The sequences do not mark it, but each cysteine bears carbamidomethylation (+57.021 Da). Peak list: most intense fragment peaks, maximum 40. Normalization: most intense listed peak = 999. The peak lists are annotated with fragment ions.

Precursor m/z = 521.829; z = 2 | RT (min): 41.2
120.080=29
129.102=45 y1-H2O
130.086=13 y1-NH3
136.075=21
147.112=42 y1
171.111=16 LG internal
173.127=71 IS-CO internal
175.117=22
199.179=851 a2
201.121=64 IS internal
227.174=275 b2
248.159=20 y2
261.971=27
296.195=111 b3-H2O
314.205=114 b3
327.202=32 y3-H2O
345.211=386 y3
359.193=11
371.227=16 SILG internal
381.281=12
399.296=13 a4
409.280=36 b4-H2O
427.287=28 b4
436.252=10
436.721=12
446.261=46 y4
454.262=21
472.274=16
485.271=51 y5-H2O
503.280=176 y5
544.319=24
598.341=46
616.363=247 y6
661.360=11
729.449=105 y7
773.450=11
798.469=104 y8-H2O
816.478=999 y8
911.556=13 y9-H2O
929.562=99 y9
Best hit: IISILGTPTK (prob. 99%)
Chemical formula: C48H87N11O14 | Matched intensity: 94% | Bond coverage: 9 of 9 | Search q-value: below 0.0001 | Protein: Condensin complex subunit 1 (dpy-28, Q9U2M1) | Residues: 895-904 | Taxon: Caenorhabditis elegans | Measured neutral mass: 1041.643 Da | Order not shown by the fragments: none

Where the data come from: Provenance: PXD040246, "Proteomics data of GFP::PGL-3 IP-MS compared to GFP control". The sample is from Caenorhabditis elegans. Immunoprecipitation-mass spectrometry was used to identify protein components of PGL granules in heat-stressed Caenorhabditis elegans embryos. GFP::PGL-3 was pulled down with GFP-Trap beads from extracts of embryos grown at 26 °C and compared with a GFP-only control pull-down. Digestion: trypsin. Instrument: Orbitrap Exploris 480, HCD.